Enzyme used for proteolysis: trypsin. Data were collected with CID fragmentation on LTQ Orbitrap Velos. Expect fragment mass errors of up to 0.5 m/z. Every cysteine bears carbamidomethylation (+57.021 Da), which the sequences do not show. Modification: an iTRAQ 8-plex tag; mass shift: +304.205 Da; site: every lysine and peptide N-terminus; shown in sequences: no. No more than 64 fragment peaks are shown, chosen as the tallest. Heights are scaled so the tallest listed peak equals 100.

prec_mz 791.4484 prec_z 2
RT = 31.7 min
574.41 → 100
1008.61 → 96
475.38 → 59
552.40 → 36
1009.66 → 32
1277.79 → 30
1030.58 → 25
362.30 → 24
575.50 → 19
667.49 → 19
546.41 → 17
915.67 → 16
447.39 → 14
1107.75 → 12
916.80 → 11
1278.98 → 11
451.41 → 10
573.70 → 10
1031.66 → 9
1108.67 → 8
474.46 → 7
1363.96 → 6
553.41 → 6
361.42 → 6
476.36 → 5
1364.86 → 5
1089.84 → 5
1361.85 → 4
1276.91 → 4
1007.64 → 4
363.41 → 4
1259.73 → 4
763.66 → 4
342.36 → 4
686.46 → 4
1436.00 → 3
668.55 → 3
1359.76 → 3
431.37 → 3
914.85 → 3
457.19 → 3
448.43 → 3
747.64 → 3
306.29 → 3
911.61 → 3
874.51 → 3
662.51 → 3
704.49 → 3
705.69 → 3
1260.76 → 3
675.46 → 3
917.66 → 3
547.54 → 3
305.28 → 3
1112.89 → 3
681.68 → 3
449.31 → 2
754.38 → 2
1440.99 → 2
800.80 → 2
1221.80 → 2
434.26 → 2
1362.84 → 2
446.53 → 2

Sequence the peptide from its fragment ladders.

For the precursor at m/z 791.4484 in charge state 2+, the neutral mass is 1580.882 Da.

We read the y series from the C-terminus, starting from water plus a proton (19.018):
y1 451.41: +432.39 = K(+304.21)
y2 552.40: +100.99 = T
y3 667.49: +115.09 = D
y5 911.61: +244.12 = maybe D + E, or F + P, or L/I + M, or M(+15.99) + P; order not shown
y6 1008.61: +97.00 = P
y7 1107.75: +99.14 = V
Beyond the last y ion, up to the whole peptide (MH+): 474.14 = maybe A + V, or G + L/I, after taking off the terminal +304.21; order not shown

Reading the b ions from the N-terminus, with a proton (1.007) as the start:
b1 362.30: +361.29 = G with the terminal +304.21
b2 475.38: +113.08 = L/I
b3 574.41: +99.03 = V
b 915.67: +341.26 = unidentified residues
b 1030.58: +114.91 = D
Step from the last b ion to MH+ less water: 533.30 = maybe K(+304.21) + T; order not shown

Putting the steps together: GLVP<gap 244.12>DTK. This is not a full sequence. Mass does not tell L from I, so L stands for either.

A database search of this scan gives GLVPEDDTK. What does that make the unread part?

244.12: ED, 244.070 by calculation
The whole peptide comes to 1580.887 Da, against 1580.882 measured.

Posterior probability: 99%
Fragment matches:
mz,ion
574.41,b_3
1008.61,y_6
475.38,b_2
552.40,y_2
1009.66,y_6 isotope
1030.58,b_7
362.30,b_1
575.50,b_3 isotope
667.49,y_3
546.41,a_3
915.67,b_6
447.39,a_2
1107.75,y_7
916.80,b_6 isotope
451.41,y_1
1031.66,b_7 isotope
1108.67,y_7 isotope
553.41,y_2 isotope
476.36,b_2 isotope
363.41,b_1 isotope
668.55,y_3 isotope
911.61,y_5